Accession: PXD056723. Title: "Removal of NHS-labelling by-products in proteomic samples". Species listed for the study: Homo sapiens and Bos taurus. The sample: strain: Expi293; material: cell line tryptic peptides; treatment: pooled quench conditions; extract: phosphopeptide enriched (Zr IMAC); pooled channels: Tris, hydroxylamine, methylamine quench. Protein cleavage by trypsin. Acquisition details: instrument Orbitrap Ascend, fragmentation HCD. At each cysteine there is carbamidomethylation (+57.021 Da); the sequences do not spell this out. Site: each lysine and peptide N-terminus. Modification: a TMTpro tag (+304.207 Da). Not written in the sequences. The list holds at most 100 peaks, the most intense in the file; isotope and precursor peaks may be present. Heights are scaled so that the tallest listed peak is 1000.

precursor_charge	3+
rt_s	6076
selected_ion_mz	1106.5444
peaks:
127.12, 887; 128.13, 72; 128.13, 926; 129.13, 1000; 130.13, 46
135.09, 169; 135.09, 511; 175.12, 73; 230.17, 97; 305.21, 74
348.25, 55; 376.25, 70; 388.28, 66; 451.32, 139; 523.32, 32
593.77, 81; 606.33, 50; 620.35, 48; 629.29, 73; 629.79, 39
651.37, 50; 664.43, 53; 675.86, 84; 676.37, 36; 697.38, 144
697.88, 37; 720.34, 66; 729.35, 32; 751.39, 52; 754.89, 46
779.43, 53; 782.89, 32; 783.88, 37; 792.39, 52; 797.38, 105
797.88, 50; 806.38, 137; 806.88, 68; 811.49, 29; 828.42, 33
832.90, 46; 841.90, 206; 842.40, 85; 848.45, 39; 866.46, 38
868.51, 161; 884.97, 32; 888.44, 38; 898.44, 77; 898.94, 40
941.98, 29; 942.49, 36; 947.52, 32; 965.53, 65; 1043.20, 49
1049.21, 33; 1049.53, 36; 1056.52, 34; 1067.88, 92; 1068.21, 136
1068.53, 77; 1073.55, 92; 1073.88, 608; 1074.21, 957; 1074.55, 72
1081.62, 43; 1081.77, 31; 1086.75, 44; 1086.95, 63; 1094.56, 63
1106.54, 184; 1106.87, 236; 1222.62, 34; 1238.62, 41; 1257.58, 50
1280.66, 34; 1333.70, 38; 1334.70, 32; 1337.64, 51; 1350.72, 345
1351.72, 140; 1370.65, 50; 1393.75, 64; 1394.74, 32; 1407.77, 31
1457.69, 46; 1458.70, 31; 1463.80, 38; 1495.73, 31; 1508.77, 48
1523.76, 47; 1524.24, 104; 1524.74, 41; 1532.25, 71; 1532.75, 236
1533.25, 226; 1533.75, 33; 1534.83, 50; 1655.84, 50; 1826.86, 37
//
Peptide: AFQQSVEQDNLFDIS[Phospho]TEEGSTKR
Estimated confidence: confident, 98%
Other possibilities: -
Modifications: phosphorylation on S15; Molecular formula: C127[13C]14H224N33[15N]4O52P; Cleavages seen: 12 of 22; Organism: Homo sapiens; Observed mass: 3316.611 Da
Identified fragments:
* 127.12 = tag reporter
* 128.13 = tag reporter
* 128.13 = tag reporter
* 129.13 = tag reporter
* 130.13 = tag reporter
* 175.12 = y1
* 305.21 = tag ion
* 348.25 = a1
* 376.25 = b1
* 523.32 = b2
* 606.33 = y8++
* 651.37 = b3
* 697.38 = y10-H3PO4++
* 697.88 = y10-H3PO4++ isotope
* 754.89 = y11-H3PO4++
* 779.43 = b4
* 828.42 = y12-H3PO4++
* 848.45 = b5-H2O
* 866.46 = b5
* 884.97 = y13-H3PO4++
* 941.98 = y14-H3PO4++
* 942.49 = y14-H3PO4++ isotope
* 947.52 = b6-H2O
* 965.53 = b6
* 1073.88 = precursor-H3PO4+++
* 1074.21 = precursor-H3PO4+++ isotope
* 1074.55 = precursor-H3PO4+++ 2nd isotope
* 1094.56 = b7
* 1222.62 = b8
* 1280.66 = y9-H3PO4
* 1337.64 = b9
* 1393.75 = y10-H3PO4
* 1394.74 = y10-H3PO4 isotope
* 1508.77 = y11-H3PO4
* 1655.84 = y12-H3PO4
* 1826.86 = b13